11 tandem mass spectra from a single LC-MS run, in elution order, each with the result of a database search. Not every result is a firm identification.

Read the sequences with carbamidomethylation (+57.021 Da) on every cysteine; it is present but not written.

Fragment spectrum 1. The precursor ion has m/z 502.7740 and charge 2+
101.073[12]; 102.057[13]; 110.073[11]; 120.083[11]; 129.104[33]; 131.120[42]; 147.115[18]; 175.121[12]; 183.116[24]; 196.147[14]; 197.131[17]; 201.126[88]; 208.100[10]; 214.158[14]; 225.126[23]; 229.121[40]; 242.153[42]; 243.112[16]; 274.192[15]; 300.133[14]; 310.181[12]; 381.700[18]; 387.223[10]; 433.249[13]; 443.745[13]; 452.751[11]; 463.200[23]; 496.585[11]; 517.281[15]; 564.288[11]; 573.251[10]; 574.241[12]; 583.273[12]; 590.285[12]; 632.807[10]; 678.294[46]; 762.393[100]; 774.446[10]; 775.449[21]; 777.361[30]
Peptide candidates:
- IQPTMTQGK via the M+1 peak 98%
Fragment matches:
  147.12 y1
  433.25 y4
  564.29 y5
  762.39 y7
  381.70 y7(2+)
  242.15 b2
  129.10 y1-18
  225.13 b2-17
  214.16 a2
  101.07 imm Q

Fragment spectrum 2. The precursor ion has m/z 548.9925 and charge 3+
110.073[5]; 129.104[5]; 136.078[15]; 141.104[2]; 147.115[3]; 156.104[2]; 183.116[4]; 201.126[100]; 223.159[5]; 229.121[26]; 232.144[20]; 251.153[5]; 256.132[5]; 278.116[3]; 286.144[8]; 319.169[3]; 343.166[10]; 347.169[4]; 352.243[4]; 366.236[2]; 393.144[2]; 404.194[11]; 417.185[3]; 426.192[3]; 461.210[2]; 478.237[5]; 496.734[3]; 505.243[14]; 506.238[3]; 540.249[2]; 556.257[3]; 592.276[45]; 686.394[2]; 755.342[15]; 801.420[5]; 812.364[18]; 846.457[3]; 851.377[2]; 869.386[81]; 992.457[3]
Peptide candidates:
- IHGKPVVIN(deam)GPTVANK 70%
- anything else 30%
Fragment matches:
  147.12 y1
  686.39 y7
  801.42 y8
  251.15 b2
  366.24 b7(2+)
  129.10 y1-18
  223.16 a2
  110.07 imm H

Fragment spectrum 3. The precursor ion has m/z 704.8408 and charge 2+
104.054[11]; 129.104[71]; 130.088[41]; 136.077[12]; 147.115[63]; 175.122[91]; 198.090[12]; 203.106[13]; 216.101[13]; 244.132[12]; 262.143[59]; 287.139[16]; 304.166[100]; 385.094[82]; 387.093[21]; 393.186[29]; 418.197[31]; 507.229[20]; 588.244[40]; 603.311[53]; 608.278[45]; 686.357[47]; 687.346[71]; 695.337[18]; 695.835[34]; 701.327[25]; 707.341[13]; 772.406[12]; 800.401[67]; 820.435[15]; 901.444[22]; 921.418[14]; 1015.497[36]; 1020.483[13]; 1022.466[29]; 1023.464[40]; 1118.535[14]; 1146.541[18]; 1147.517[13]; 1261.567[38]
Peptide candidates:
- SDRNDLVTNMDK via the M+1 peak 99%
Fragment matches:
  147.12 y1
  262.14 y2
  393.19 y3
  507.23 y4
  608.28 y5
  707.34 y6
  820.44 y7
  603.31 y10(2+)
  588.24 b5
  701.33 b6
  800.40 b7
  901.44 b8
  1015.50 b9
  1146.54 b10
  1261.57 b11
  129.10 y1-18
  130.09 y1-17
  244.13 y2-18
  772.41 a7
  1118.54 a10
  695.34 p-18(2+)
  695.84 p-17(2+)
  198.09 internal-TN-18
  216.10 internal-TN
  104.05 imm M

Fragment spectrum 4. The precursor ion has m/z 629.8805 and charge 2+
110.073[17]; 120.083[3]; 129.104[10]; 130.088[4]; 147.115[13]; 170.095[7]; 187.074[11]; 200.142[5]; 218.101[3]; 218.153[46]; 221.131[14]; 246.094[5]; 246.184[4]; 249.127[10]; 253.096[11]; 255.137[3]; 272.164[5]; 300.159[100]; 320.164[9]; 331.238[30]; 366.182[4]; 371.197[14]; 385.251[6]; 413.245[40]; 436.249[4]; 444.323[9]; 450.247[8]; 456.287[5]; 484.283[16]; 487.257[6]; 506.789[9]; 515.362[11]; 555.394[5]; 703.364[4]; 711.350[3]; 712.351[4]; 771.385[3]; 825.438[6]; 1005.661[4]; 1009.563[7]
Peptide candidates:
- HDLLSHPVLVK via the M+1 peak 99%
Fragment matches:
  147.12 y1
  246.18 y2
  555.39 y5
  1005.66 y9
  253.10 b2
  366.18 b3
  703.36 b6
  450.25 b8(2+)
  506.79 b9(2+)
  129.10 y1-18
  130.09 y1-17
  110.07 imm H

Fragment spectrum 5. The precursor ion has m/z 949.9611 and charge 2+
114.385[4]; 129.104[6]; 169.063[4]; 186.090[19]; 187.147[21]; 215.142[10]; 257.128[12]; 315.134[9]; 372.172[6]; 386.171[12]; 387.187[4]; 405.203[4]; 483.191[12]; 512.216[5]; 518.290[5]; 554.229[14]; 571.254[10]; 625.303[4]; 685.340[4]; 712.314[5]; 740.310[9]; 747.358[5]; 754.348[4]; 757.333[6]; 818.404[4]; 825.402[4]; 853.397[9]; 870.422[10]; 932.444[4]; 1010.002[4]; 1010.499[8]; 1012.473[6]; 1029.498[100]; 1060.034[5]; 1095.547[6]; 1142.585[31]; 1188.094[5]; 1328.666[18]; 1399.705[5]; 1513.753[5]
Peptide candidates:
- GQAENAWLPNANDIEEK 99%
Fragment matches:
  405.20 y3
  518.29 y4
  747.36 y6
  818.40 y7
  932.44 y8
  1029.50 y9
  1142.59 y10
  1328.67 y11
  1399.71 y12
  1513.75 y13
  186.09 b2
  257.13 b3
  386.17 b4
  571.25 b6
  757.33 b7
  870.42 b8
  129.10 y1-18
  1012.47 y9-17
  169.06 b2-17
  483.19 b5-17
  554.23 b6-17
  740.31 b7-17
  853.40 b8-17
  315.13 internal-AEN
  372.17 internal-NAW
  512.22 internal-PNAND
  625.30 internal-PNANDI

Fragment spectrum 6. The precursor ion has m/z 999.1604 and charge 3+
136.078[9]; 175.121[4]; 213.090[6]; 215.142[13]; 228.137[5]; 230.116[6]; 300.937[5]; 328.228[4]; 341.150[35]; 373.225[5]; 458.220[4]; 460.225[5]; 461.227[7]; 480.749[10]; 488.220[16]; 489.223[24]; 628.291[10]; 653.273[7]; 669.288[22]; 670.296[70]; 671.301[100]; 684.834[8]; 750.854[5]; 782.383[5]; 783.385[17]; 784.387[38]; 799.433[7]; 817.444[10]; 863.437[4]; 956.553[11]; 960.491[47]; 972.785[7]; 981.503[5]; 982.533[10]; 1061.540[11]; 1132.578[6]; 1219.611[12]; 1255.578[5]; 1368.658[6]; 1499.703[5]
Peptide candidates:
- LEEFEEHVNQIMYISATPGPYELER via the M+1 peak 90%
Fragment matches:
  175.12 y1
  863.44 y7
  960.49 y8
  480.75 y8(2+)
  1061.54 y9
  1132.58 y10
  1219.61 y11
  1255.58 b10
  628.29 b10(2+)
  1368.66 b11
  684.83 b11(2+)
  1499.70 b12
  215.14 a2
  136.08 imm Y

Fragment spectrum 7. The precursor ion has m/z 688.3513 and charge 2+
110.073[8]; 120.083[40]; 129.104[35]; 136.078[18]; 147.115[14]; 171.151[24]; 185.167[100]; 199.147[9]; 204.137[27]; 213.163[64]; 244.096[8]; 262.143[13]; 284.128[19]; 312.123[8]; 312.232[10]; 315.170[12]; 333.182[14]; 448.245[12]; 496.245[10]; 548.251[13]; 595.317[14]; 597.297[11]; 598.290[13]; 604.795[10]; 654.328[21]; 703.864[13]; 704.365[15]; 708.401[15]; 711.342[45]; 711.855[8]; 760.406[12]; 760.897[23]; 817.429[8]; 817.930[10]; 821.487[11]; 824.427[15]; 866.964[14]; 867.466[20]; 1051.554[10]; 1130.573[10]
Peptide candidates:
- N(-nh3)DVDQLLFSVDK 65%
- NDVDQ(-nh3)LLFSVDK 5%
- anything else 30%
These differ only in where the modification sits.
Fragment matches (top candidate):
  147.12 y1
  262.14 y2
  448.25 y4
  595.32 y5
  708.40 y6
  821.49 y7
  312.12 b3
  129.10 y1-18
  284.13 a3
  120.08 imm F

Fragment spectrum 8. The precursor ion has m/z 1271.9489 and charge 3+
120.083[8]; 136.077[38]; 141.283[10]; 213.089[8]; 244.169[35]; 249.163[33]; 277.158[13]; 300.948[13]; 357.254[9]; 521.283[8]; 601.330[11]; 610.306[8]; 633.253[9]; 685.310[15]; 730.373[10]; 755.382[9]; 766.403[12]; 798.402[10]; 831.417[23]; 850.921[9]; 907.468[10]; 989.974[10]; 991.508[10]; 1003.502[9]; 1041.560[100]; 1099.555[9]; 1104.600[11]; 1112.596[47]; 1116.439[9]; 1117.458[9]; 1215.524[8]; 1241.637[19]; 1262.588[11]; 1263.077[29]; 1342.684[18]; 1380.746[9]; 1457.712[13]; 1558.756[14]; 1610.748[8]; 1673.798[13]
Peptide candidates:
- LYPDIHFGVGPAIDNGFYYDTDTEAPITEEDLPK via the M+1 peak 45%
- LYPDIHFGVGPAIDN(deam)GFYYDTDTEAPITEEDLPK 40%
- anything else 15%
Either deamidation, or the instrument picked a heavier isotope.
Fragment matches (top candidate):
  244.17 y2
  357.25 y3
  601.33 y5
  730.37 y6
  831.42 y7
  1041.56 y9
  521.28 y9(2+)
  1112.60 y10
  1241.64 y11
  1342.68 y12
  1457.71 y13
  1558.76 y14
  1673.80 y15
  277.16 b2
  1099.56 b10
  1380.75 b13
  907.47 b17(2+)
  249.16 a2
  213.09 internal-PD
  610.31 internal-PDIHF
  685.31 internal-PITEED
  120.08 imm F
  136.08 imm Y

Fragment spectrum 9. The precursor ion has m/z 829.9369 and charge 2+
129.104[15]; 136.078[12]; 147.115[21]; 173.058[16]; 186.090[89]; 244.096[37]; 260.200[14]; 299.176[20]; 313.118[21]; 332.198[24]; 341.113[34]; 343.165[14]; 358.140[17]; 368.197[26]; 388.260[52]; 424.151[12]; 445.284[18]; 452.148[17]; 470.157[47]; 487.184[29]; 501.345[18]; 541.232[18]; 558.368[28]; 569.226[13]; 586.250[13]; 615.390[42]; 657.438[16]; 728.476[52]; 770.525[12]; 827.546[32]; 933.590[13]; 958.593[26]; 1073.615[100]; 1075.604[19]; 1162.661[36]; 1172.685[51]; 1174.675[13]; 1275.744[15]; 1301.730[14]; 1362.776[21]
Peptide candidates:
- N(deam)GANEVDMVINIGALK 90%
Fragment matches:
  147.12 y1
  260.20 y2
  388.26 y4
  501.35 y5
  615.39 y6
  728.48 y7
  827.55 y8
  958.59 y9
  1073.62 y10
  1172.69 y11
  1301.73 y12
  173.06 b2
  244.10 b3
  358.14 b4
  487.18 b5
  586.25 b6
  129.10 y1-18
  341.11 b4-17
  470.16 b5-17
  569.23 b6-17
  186.09 internal-AN
  343.17 internal-NEV

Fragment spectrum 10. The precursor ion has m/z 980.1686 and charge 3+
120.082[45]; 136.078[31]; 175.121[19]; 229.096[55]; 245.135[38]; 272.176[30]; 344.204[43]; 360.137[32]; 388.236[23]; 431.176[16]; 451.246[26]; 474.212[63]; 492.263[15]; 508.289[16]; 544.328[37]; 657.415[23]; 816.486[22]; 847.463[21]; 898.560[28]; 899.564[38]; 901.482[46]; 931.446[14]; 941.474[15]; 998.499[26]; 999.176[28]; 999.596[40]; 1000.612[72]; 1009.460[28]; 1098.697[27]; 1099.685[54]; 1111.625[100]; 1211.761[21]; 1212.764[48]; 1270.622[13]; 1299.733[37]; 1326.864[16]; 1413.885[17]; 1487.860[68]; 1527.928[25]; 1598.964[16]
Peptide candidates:
- DVPTIFDEVEPM(ox)YTTAPIPNDTVTVR via the M+2 peak 45%
- anything else 55%
Fragment matches:
  175.12 y1
  901.48 y8
  451.25 y8(2+)
  1111.63 y10
  998.50 b9-18
  120.08 imm F
  136.08 imm Y

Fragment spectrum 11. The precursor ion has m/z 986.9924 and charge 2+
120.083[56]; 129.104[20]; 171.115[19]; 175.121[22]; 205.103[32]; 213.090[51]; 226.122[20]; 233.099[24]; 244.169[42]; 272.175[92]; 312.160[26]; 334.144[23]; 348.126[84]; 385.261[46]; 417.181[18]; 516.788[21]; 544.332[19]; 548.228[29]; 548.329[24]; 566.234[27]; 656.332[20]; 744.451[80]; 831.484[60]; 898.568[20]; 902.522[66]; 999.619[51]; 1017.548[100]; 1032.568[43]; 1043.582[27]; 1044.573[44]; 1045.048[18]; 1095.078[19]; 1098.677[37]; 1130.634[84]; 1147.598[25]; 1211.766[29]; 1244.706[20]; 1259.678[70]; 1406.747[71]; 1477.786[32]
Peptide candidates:
- TMDFAFELDASPVYLPR via the M+1 peak 99%
Fragment matches:
  175.12 y1
  272.18 y2
  385.26 y3
  548.33 y4
  744.45 y6
  831.48 y7
  902.52 y8
  1017.55 y9
  1130.63 y10
  1259.68 y11
  1406.75 y12
  1477.79 y13
  233.10 b2
  348.13 b3
  566.23 b5
  548.23 b5-18
  205.10 a2
  334.14 internal-DFA
  120.08 imm F

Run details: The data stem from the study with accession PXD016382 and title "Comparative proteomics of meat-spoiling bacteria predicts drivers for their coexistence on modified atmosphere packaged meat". Sample details: material: bacterial cells; medium: meat simulation medium; time: exponential growth phase. enzyme=trypsin. Fragmentation: HCD; instrument: Q Exactive HF-X.